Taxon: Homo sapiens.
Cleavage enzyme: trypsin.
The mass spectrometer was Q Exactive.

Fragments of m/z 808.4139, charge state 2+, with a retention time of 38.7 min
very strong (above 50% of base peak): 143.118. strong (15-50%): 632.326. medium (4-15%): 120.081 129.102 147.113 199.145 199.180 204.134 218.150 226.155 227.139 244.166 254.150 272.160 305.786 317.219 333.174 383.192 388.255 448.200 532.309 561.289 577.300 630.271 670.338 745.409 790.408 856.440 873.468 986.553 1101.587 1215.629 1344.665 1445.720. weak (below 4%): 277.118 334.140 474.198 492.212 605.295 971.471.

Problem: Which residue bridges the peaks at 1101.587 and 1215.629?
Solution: The peaks are 114.042 apart, matching asparagine (N) with residue mass 114.043.

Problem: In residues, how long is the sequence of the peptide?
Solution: The peptide has 14 residues.

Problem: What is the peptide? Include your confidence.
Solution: [Carbamidomethyl]-ITENDIQIALDDAK [85%]

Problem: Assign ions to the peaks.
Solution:
mz,ion
129.102,y1-H2O
143.118,a1
147.113,y1
218.150,y2
244.166,a2
254.150,b2-H2O
272.160,b2
333.174,y3
383.192,b3-H2O
448.200,y4
561.289,y5
630.271,b5
632.326,y6
745.409,y7
856.440,y8-NH3
873.468,y8
986.553,y9
1101.587,y10
1215.629,y11
1344.665,y12
1445.720,y13